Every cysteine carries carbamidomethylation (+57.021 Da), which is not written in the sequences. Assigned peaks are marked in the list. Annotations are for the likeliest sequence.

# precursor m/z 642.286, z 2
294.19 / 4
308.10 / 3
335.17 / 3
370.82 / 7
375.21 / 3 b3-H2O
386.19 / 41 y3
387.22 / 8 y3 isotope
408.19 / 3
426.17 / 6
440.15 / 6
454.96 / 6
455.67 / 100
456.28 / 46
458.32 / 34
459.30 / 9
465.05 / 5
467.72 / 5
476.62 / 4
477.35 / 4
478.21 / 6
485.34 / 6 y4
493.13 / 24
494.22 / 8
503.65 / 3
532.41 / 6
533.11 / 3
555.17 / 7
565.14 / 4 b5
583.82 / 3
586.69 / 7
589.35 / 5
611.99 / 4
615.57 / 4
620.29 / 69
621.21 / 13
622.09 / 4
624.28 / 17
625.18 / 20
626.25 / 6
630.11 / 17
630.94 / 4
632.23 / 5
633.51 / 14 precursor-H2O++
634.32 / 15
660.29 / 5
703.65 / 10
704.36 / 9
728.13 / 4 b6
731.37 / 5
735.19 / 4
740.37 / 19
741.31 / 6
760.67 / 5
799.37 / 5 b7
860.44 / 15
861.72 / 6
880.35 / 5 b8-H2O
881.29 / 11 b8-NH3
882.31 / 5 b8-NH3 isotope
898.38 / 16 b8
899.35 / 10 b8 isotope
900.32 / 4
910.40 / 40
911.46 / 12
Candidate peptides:
- YDNGDYAVPNR (prob. 0.90)
PTMs: none
Elemental formula: C55H78N16O20
Matched intensity: 17%
Bond coverage: 4 of 10
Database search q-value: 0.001
Species: Ceratopteris richardii

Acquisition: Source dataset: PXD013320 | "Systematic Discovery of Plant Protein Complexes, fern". organism=Ceratopteris richardii. Sample conditions: run type: fraction series; material: frond extract; extract: native extract, size exclusion chromatography. Enzyme: trypsin. Data acquired on Orbitrap Fusion. MS2 resolution: low (0.5 m/z tolerance).